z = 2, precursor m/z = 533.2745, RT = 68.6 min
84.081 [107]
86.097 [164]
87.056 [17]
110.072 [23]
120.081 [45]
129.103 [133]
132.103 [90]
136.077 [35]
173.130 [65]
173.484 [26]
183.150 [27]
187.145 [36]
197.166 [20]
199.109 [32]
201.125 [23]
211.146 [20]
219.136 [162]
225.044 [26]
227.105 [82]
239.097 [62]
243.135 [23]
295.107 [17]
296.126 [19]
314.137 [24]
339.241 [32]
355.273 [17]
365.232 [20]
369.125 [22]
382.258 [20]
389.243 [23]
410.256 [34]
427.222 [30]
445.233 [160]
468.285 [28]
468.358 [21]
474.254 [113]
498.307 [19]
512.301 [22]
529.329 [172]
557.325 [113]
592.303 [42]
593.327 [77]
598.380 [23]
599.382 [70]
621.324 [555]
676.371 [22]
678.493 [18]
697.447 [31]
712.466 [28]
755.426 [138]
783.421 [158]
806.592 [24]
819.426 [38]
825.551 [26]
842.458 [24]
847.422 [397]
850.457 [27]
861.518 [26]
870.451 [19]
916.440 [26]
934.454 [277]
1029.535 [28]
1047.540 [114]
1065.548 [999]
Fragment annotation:
y1 132.103
y2 219.136
y4 445.233
y5 592.303
b4 474.254
b5 621.324
b7 847.422
b8 934.454
y2-H2O 201.125
y4-H2O 427.222
b4-CH4SO 410.256
b5-CH4SO 557.325
b7-CH4SO 783.421
b8-CH4SO 870.451
b8-H2O 916.440
a5 593.327
a7 819.426
precursor 1065.548
PES-H2O internal 296.126
PES internal 314.137
imm(L/I) 86.097
imm(F) 120.081
Putative IDs:
1) RM(+15.99)GIFPESL, probability 99%
Modified residues: oxidation on M2
Formula: C47H76N12O14S
Error: +1.9 ppm
Intensity explained: 67%
Bond coverage: 4 of 8
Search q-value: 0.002
From protein: Serine/threonine-protein kinase LATS1 (LATS1, O95835)
Taxon: Homo sapiens
Precursor neutral mass: 1064.534 Da
Likely interfering peptide: KLILPLKEI [z=2] - b3 355.273, y3 389.243, b4 468.358, y5 599.382, b6 678.493, y6 712.466, b7 806.592, y7 825.551

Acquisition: Species: Homo sapiens. Sample details: run type: fraction series; strain: SK-N-MC expressing HLA-A*02:01; material: cells; health: Ewing sarcoma; treatment: untreated; extract: HLA class I peptides (bb7.2 immunoprecipitation); fraction: 10. The peptides were analyzed without enzymatic digestion. Instrument: Orbitrap Fusion.